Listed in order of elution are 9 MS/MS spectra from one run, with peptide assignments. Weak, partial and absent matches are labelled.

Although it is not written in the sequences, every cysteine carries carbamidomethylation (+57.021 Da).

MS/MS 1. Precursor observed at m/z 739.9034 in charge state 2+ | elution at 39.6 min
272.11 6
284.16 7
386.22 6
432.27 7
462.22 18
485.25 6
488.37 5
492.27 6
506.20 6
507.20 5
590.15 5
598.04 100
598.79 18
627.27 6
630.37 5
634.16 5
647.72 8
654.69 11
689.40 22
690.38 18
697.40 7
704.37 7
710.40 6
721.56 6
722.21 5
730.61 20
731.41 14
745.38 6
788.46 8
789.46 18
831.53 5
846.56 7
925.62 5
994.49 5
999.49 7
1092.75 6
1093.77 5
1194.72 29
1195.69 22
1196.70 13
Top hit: VAIPDGHVGFVNPR as its M+1 isotope
Confidence: confident, 99%
Modified residues: none
Calculated monoisotopic mass: 1476.7837 Da
Order not shown by the fragments: V1-A2, P4-G6, P13-R14
Annotated peaks: 272.11 is y2; 386.22 is y3; 485.25 is y4; 689.40 is y6; 788.46 is y7; 925.62 is y8; 1194.72 is y11; 598.04 is y11++; 654.69 is y12++; 284.16 is b3; 789.46 is b8; 846.56 is b9; 1092.75 is b11; 730.61 is prec-H2O++; 1093.77 is b11 13C; 1195.69 is y11 13C

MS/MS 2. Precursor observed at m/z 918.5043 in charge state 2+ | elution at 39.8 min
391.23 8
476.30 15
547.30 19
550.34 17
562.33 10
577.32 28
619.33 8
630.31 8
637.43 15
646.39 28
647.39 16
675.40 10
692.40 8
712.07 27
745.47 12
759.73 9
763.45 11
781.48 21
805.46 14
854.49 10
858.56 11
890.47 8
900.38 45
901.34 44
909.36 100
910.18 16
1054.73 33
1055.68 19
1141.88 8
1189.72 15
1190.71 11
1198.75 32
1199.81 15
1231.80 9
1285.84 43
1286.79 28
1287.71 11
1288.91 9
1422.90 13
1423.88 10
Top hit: EAVLHSGSPVLVVAGAGSGK as its M+1 isotope
Confidence: confident, 99%
Modified residues: none
Calculated monoisotopic mass: 1833.9949 Da
Order not shown by the fragments: E1-L4, P9-V10, G15-K20
Annotated peaks: 476.30 is y6; 547.30 is y7; 646.39 is y8; 745.47 is y9; 858.56 is y10; 1054.73 is y12; 1141.88 is y13; 1198.75 is y14; 1285.84 is y15; 1422.90 is y16; 712.07 is y16++; 550.34 is b5; 637.43 is b6; 781.48 is b8; 1189.72 is b12; 759.73 is y17-H2O++; 619.33 is b6-H2O; 763.45 is b8-H2O; 909.36 is prec-H2O++; 647.39 is y8 13C; 1055.68 is y12 13C; 1190.71 is b12 13C; 1199.81 is y14 13C; 1286.79 is y15 13C; 1423.88 is y16 13C

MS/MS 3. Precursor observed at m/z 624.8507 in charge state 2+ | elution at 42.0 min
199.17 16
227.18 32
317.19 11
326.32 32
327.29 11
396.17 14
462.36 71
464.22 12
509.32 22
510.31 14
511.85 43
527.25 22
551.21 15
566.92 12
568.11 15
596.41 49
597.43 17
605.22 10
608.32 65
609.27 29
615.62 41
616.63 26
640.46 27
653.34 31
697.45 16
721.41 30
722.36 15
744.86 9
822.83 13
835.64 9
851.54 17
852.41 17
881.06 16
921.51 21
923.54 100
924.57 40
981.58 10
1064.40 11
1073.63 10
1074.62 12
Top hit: VNISLIGSM[+15.9949]AAR as its M+1 isotope
Confidence: fairly confident, 90%
Modified residues: oxidation on M9
Calculated monoisotopic mass: 1246.6704 Da
Order not shown by the fragments: V1-I3, S4-L5
Annotated peaks: 317.19 is y3; 464.22 is y4; 551.21 is y5; 608.32 is y6; 721.41 is y7; 921.51 is y9; 527.25 is b5; 640.46 is b6; 697.45 is b7; 1073.63 is b11; 396.17 is b4-H2O; 509.32 is b5-H2O; 615.62 is prec-H2O++; 609.27 is y6 13C; 722.36 is y7 13C

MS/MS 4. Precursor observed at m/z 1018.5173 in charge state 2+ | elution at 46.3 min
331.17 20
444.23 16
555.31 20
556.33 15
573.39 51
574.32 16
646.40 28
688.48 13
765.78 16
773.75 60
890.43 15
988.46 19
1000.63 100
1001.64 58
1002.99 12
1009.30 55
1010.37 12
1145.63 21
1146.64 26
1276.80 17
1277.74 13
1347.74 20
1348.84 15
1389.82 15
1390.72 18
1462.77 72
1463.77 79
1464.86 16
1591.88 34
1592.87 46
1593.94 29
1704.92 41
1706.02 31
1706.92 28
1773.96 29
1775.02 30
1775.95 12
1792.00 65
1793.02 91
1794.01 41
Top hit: VFAGDRPTTSIMADELSPK as its M+1 isotope
Confidence: confident, 99%
Modified residues: none
Calculated monoisotopic mass: 2034.0092 Da
Order not shown by the fragments: V1-D5, P7-I11, P18-K19
Annotated peaks: 331.17 is y3; 444.23 is y4; 573.39 is y5; 688.48 is y6; 890.43 is y8; 1389.82 is y13; 773.75 is y14++; 646.40 is b6; 1145.63 is b11; 1276.80 is b12; 1347.74 is b13; 1462.77 is b14; 1591.88 is b15; 1704.92 is b16; 1792.00 is b17; 555.31 is y5-H2O; 1773.96 is b17-H2O; 1009.30 is prec-H2O++; 574.32 is y5 13C; 1277.74 is b12 13C; 1348.84 is b13 13C; 1463.77 is b14 13C; 1706.02 is b16 13C; 1775.02 is b17-H2O 13C

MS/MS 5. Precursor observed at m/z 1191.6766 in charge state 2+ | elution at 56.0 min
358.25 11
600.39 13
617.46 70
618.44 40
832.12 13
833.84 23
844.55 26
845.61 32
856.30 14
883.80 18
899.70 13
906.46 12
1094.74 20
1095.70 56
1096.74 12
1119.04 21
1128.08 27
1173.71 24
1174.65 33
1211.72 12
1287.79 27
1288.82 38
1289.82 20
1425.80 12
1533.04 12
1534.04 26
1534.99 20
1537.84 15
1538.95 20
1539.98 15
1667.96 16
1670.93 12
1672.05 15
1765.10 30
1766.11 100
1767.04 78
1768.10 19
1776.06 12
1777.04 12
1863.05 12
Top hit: VTALLLTHGHEDHIGAVPFLLK as its M+1 isotope
Confidence: fairly confident, 85%
Modified residues: none
Calculated monoisotopic mass: 2380.3267 Da
Order not shown by the fragments: V1-H8, H10-D12, H13-I14, G15-V17, P18-K22
Annotated peaks: 617.46 is y5; 844.55 is y8; 1094.74 is y10; 1533.04 is y14; 906.46 is b9; 1287.79 is b12; 1537.84 is b14; 1765.10 is b17; 600.39 is y5-NH3

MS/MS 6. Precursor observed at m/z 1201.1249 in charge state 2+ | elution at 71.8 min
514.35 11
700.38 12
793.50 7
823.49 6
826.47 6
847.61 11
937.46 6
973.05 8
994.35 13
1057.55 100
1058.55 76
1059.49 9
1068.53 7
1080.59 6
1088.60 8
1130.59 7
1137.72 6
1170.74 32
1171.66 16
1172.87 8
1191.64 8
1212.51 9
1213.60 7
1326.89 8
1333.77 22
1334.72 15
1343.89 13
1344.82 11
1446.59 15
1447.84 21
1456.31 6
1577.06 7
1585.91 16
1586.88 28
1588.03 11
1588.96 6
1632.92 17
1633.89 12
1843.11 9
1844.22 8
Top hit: LQTASGPLGELYLPLFGEHMAR as its M+1 isotope
Confidence: fairly confident, 85%
Alternative assignments: LQ[+0.9840]TASGPLGELYLPLFGEHMAR (doubtful, 5%)
Deamidation and a 13C precursor both add about 1 Da.
Modified residues: none
Calculated monoisotopic mass: 2399.2308 Da
Order not shown by the fragments: L1-A4, S5-G6, P7-L8, G9-E10, P14-L15, G17-E18, H19-R22
Annotated peaks, taking the likeliest candidate: 514.35 is y4; 700.38 is y6; 847.61 is y7; 1057.55 is y9; 1170.74 is y10; 1333.77 is y11; 1446.59 is y12; 1632.92 is y14; 1843.11 is y16; 994.35 is y18++; 1343.89 is b13; 937.46 is b10-NH3; 1326.89 is b13-NH3; 1191.64 is prec-H2O++; 1058.55 is y9 13C; 1171.66 is y10 13C; 1334.72 is y11 13C; 1344.82 is b13 13C; 1633.89 is y14 13C; 1844.22 is y16 13C

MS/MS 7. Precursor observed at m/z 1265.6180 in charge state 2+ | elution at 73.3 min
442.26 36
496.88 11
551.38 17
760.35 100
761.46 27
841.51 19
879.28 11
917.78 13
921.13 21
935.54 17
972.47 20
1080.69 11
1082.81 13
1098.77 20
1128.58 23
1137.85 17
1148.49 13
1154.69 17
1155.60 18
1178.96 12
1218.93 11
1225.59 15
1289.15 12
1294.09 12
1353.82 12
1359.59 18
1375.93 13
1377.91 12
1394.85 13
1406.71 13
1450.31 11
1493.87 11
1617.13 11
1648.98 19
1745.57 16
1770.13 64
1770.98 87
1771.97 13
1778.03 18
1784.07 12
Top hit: RGLDAVQTALEQAGFPDYGSFMR as its M+1 isotope
Confidence: fairly confident, 90%
Modified residues: none
Calculated monoisotopic mass: 2528.2118 Da
Order not shown by the fragments: R1-D4, A5-T8, A9-E11, Q12-A13, G14-F15, P16-D17, Y18-R23
Annotated peaks: 760.35 is y6; 972.47 is y8; 442.26 is b4; 841.51 is b8; 1154.69 is b11; 1353.82 is b13; 1770.13 is b17; 761.46 is y6 13C; 1770.98 is b17 13C

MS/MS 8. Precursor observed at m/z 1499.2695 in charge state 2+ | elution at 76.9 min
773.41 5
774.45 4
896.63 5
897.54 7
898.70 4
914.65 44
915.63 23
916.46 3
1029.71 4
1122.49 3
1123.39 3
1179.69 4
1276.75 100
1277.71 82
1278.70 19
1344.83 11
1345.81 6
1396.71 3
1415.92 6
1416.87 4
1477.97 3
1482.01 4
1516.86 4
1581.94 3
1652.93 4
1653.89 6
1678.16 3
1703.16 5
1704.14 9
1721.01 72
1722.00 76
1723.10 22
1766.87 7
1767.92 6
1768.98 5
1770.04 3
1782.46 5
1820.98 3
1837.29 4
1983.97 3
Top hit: GYRPVAELQFDGFTAPAFDQIVSQLAR as its M+1 isotope
Confidence: fairly confident, 90%
Modified residues: none
Calculated monoisotopic mass: 2995.5192 Da
Order not shown by the fragments: G1-E7, L8-D11, G12-F13, P16-A17, Q20-R27
Annotated peaks: 914.65 is y8; 1029.71 is y9; 1344.83 is y12; 1415.92 is y13; 1516.86 is y14; 1721.01 is y16; 773.41 is b7; 1276.75 is b11; 1581.94 is b14; 1652.93 is b15; 1820.98 is b17; 896.63 is y8-H2O; 897.54 is y8-NH3; 898.70 is y8-NH3 13C; 915.63 is y8 13C; 1277.71 is b11 13C; 1345.81 is y12 13C; 1416.87 is y13 13C; 1722.00 is y16 13C

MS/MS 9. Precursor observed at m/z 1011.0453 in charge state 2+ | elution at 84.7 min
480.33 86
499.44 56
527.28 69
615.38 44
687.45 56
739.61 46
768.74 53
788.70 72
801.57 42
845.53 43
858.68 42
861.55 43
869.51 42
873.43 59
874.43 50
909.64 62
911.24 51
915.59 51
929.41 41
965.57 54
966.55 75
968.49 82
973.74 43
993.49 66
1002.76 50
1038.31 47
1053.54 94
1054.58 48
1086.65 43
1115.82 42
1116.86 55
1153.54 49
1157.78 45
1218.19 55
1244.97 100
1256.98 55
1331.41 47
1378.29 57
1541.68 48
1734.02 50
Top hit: TASITGAYVALVDAVN[+0.9840]WLR
Confidence: tentative, 45%
Annotated peaks: 973.74 is y8; 1086.65 is y9; 1157.78 is y10; 1256.98 is y11; 1734.02 is b17

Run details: The sample under study is from Cutibacterium granulosum DSM 20700. Protein digestion was performed with trypsin. Run on Orbitrap Fusion Lumos, fragmented with CID. The fragment scans are low resolution (about ±0.5 m/z).